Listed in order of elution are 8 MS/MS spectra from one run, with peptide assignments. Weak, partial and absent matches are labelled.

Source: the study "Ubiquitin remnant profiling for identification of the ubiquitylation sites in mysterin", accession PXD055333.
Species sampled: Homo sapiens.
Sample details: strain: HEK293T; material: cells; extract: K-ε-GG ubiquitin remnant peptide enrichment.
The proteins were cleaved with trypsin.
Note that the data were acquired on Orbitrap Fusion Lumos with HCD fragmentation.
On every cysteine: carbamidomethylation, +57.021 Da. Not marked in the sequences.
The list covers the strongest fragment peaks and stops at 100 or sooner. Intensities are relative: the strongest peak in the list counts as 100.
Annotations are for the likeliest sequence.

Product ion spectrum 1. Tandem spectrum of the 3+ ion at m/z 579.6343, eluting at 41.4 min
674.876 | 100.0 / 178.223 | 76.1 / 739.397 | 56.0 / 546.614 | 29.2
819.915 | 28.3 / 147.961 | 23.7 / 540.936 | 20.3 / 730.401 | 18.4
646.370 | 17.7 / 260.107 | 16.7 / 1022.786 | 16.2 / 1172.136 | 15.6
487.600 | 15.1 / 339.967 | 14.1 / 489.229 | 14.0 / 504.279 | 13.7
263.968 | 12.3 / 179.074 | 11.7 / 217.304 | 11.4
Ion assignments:
674.876 y_12²⁺
739.397 y_13²⁺
546.614 y_14³⁺
730.401 y_13-H2O²⁺
646.370 y_11²⁺
260.107 b_2
Match: VCEGPK(+114.04)AVAAPRPDR (0.60)

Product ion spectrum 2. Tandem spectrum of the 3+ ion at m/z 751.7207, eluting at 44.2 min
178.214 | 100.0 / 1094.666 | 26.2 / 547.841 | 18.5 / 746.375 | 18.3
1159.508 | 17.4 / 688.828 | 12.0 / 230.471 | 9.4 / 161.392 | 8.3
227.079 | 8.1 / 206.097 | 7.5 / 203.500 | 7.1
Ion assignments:
1094.666 y_8
547.841 y_8²⁺
1159.508 b_10
Match: KNQDEESQEAPELLK(+114.04)RPK (0.50); alternatively KNQDEESQEAPELLKRPK(+114.04) (0.10)
The doubt is over which residue is modified.

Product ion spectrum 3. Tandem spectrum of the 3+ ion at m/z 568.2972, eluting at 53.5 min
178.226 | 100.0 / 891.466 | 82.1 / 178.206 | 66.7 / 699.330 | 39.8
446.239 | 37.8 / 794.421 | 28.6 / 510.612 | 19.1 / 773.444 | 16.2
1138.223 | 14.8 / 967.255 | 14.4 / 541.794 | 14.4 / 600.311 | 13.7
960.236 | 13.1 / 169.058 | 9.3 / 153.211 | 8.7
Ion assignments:
891.466 y_8
699.330 b_7
446.239 y_8²⁺
794.421 y_7
Match: IPSTDANLPSGGK(+114.04)GFK (0.45); alternatively IPSTDANLPSGGKGFK(+114.04) (0.10)
The doubt is over which residue is modified.

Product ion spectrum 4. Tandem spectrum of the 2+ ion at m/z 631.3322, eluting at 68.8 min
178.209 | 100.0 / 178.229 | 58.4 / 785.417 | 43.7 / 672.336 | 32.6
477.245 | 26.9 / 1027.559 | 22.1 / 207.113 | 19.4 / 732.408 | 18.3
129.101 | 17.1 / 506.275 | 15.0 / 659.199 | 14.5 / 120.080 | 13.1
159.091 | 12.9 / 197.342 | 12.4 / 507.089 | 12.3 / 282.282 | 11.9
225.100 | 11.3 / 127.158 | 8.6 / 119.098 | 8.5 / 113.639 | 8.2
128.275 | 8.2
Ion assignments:
785.417 y_7
672.336 y_6
477.245 b_3
1027.559 y_8
207.113 a_2
129.101 y_1-H2O
120.080 immonium F
Match: SFK(+114.04)LSGFSFK (0.90)

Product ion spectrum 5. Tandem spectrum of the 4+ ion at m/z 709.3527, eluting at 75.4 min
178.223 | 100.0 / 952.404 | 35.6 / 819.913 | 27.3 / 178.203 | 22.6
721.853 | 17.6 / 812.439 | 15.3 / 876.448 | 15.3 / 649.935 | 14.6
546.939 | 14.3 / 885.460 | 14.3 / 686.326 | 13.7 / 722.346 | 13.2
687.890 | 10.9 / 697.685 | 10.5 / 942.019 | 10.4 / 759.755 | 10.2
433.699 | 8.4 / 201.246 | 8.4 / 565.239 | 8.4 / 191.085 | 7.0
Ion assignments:
952.404 y_9
819.913 b_14-H2O²⁺
721.853 b_12²⁺
876.448 b_15-H2O²⁺
885.460 b_15²⁺
686.326 b_11²⁺
942.019 b_16²⁺
565.239 y_5
Match: VNHK(+114.04)DPHVAMQALTLLGACVSNCGK (0.60)

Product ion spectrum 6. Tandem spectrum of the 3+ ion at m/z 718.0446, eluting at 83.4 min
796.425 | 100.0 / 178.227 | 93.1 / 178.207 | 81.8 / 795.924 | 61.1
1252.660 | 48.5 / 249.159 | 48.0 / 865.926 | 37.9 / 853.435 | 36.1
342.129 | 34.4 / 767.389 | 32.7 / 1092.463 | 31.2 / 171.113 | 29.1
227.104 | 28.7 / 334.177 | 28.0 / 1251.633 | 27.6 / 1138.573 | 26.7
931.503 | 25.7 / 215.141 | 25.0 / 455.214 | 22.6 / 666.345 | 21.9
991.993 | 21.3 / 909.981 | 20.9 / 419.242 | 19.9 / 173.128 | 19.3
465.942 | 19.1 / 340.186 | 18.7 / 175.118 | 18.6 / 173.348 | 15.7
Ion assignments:
796.425 y_13²⁺ 13C
795.924 y_13²⁺
853.435 y_14²⁺
342.129 int. DPE
767.389 y_7
171.113 b_2
334.177 b_3
1251.633 y_10
1138.573 y_9
455.214 int. IDPE
666.345 y_6
909.981 y_15²⁺
340.186 int. PEI
Match: GIYIDPEILEK(+114.04)TGVAEYK (0.90)

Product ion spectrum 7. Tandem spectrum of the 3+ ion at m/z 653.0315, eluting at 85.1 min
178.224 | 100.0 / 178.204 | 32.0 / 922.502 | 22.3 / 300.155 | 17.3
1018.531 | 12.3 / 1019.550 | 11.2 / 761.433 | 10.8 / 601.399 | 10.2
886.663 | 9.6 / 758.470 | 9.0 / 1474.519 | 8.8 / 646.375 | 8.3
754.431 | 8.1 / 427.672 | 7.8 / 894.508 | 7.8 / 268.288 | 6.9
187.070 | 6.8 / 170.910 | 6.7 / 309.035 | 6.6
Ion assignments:
922.502 y_15²⁺
300.155 b_3
1018.531 b_8-H2O
758.470 y_7
Match: IGELFSK(+114.04)FYGELALKK (0.55); alternatively IGELFSKFYGELALK(+114.04)K (0.05)
The doubt is over which residue is modified.

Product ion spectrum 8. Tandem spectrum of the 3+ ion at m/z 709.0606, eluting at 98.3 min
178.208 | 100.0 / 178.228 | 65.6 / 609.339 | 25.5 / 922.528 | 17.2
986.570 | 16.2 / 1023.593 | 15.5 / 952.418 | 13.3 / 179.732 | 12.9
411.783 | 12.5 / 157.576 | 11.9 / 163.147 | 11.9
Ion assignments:
609.339 y_5
922.528 y_8
1023.593 y_9
Match: AK(+114.04)SLSPGLAYTSLLSSFLR (0.60)